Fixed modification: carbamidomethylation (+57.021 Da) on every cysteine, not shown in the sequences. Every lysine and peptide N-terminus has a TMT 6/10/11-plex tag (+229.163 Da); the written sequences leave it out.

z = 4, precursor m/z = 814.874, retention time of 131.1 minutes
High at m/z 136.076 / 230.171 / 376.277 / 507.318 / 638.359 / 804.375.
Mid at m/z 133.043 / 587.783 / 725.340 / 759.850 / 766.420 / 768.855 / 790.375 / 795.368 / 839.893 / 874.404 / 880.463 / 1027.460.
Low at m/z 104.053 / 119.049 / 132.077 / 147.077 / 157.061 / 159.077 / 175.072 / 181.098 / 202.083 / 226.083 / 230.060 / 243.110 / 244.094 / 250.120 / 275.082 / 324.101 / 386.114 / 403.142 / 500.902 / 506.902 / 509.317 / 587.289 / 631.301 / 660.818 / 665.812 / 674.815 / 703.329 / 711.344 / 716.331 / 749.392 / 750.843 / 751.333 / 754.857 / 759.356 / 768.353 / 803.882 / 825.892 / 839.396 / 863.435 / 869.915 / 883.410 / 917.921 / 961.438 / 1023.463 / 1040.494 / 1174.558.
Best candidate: FERQ[Deamidated]HMDSSTSAASSSNYCNQMMK
Assignment confidence: very likely, 90%
Modifications: deamidation on Q4; Formula: C127[13C]8H212N36[15N]2O47S4; Theoretical neutral mass: 3255.4459 Da; Backbone bonds with an ion: 15 of 23; Taxon: Bos taurus; Order not shown by the fragments: F1-D7, S15-N17
What each peak is:
  104.053 immonium M
  133.043 immonium C(cam)
  136.076 immonium Y
  147.077 internal SS-CO
  157.061 internal SS-H2O
  159.077 internal SA
  175.072 internal SS
  202.083 internal SN
  230.171 tag ion
  243.110 internal NQ
  275.082 internal CN
  324.101 internal YC
  376.277 y1
  403.142 internal CNQ
  507.318 y2
  587.783 b7 2+
  631.301 b8 2+
  638.359 y3
  665.812 b9-H2O 2+
  674.815 b9 2+
  716.331 b10-H2O 2+
  725.340 b10 2+
  749.392 y4-NH3
  759.850 b11-H2O 2+
  766.420 y4
  768.855 b11 2+
  795.368 b12-H2O 2+
  804.375 b12 2+
  839.893 b13 2+
  863.435 y5-NH3
  874.404 b14-H2O 2+
  880.463 y5
  883.410 b14 2+
  917.921 b15-H2O 2+
  961.438 b16-H2O 2+
  1023.463 y6-NH3
  1027.460 b17 2+
  1040.494 y6
  1174.558 b7

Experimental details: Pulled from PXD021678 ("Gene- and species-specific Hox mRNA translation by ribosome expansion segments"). organism=Mus musculus. Conditions of this sample: strain: C3H/10T1/2; material: cell lysate; extract: 4xS1m aptamer RNA pulldown, RNase A eluate. Digestion was done with trypsin. Fragmentation: HCD; instrument: LTQ Orbitrap Elite.